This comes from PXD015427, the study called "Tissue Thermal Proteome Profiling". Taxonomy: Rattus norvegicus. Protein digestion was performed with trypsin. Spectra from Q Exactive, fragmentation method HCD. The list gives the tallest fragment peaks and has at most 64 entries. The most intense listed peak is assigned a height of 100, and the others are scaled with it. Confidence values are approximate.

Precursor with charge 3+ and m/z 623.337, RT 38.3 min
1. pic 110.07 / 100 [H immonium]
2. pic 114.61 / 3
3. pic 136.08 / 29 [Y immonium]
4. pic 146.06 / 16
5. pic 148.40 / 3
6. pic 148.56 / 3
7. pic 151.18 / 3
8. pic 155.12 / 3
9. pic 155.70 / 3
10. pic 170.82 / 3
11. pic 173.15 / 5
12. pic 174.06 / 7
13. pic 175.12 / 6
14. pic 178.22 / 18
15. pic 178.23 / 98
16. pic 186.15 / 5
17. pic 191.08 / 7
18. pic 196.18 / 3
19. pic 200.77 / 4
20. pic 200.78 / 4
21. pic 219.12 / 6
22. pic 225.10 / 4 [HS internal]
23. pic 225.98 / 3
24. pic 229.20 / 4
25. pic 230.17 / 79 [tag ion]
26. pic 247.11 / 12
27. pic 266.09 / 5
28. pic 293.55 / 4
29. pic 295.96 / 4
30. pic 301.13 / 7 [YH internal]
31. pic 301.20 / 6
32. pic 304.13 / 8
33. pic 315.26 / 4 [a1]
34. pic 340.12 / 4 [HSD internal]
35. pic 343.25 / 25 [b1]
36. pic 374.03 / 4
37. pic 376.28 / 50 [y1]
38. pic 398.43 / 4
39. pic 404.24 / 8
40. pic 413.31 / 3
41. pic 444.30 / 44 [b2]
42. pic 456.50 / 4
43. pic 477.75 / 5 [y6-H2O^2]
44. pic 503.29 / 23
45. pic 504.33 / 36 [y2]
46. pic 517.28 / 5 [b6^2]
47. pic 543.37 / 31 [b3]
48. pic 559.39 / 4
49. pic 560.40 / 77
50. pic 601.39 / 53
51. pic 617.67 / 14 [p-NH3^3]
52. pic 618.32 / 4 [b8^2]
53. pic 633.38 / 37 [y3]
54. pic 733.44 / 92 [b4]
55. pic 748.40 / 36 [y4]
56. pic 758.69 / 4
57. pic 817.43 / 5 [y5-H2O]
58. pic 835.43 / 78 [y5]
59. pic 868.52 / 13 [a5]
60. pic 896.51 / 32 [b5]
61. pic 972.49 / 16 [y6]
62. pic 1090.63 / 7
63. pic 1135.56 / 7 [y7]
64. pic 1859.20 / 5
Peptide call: (tmt)-LTVW(kyn)YHSDEQK(tmt)
Match confidence: 90%
PTMs: a TMT 6/10/11-plex tag on the N-terminus, oxidation to kynurenine on W4 and a TMT 6/10/11-plex tag on K11; Matched intensity: 63%; Bond coverage: 10 of 10; Stretches of unproven order: none